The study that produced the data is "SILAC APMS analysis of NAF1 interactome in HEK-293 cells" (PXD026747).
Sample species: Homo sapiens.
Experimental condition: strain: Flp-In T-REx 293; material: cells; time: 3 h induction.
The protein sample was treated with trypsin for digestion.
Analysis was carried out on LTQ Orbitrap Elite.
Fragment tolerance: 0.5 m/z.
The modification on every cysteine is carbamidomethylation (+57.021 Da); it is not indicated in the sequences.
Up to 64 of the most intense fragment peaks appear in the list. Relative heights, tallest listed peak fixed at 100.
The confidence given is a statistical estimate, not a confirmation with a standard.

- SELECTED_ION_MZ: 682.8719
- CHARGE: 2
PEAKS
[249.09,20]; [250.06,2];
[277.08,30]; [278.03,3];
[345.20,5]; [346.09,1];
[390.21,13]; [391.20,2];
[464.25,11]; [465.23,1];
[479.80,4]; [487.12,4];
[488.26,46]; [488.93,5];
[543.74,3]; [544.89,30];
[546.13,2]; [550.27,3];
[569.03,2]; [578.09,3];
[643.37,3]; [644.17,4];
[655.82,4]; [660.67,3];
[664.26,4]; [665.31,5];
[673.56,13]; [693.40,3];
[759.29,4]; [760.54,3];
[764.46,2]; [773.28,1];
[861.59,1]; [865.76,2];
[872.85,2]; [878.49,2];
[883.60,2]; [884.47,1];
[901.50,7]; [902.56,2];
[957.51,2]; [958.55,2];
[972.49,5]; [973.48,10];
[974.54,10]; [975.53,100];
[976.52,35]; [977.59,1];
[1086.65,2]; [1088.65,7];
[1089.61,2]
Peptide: YLIPNATQPESK(+4), 0.99
Modifications: a SILAC label on K12; Calculated monoisotopic mass: 1363.7285 Da; Explained intensity: 73%; Taxon: Homo sapiens; Observed mass: 1363.729 Da; Stretches of unproven order: Y1-L2, T7-Q8, P9-K12
Fragment matches:
- 975.53: y(9)
- 488.26: y(9)^2+
- 976.52: y(9) isotope
- 544.89: y(10)^2+
- 277.08: b(2)
- 249.09: a(2)
- 390.21: b(3)
- 464.25: y(4)
- 1088.65: y(10)
- 901.50: b(8)
- 693.40: y(6)
- 391.20: b(3) isotope
- 902.56: b(8) isotope
- 764.46: y(7)
- 878.49: y(8)
- 1089.61: y(10) isotope
- 957.51: y(9)-18
- 465.23: y(4) isotope